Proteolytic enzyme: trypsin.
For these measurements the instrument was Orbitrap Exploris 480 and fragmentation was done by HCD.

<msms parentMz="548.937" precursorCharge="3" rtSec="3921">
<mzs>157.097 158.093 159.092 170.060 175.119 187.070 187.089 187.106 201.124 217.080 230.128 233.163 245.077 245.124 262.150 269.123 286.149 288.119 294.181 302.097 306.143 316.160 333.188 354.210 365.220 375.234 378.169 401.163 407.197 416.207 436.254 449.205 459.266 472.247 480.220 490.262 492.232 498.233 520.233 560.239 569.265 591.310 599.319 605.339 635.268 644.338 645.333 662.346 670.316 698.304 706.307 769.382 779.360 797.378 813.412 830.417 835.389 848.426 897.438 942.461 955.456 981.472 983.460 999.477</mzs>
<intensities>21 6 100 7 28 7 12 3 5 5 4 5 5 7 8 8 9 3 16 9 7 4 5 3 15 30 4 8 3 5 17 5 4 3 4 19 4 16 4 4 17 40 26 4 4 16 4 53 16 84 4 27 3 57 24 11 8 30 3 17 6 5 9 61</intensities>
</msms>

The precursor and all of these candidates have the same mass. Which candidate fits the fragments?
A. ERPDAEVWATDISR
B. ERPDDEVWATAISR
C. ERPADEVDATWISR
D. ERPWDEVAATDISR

Candidate A.

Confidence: firm, 99%
Ions assigned: 159.09 immonium W | 698.30 b6 | 797.38 b7 | 662.35 y6 | 591.31 y5 | 375.23 y3 | 848.43 y7 | 175.12 y1 | 769.38 a7 | 490.26 y4 | 569.27 b5 | 670.32 a6 | 644.34 y6-H2O | 498.23 b4 | 830.42 y7-H2O | 286.15 b2 | 983.46 b8 | 269.12 b2-NH3 | 262.15 y2 | 187.07 DA internal | 245.12 y2-NH3 | 955.46 a8 | 158.09 y1-NH3 | 416.21 y7-NH3^2 | 217.08 TD internal | 201.12 IS internal | 480.22 b4-H2O | 492.23 b8^2 | 288.12 ATD internal | 779.36 b7-H2O | 472.25 y4-H2O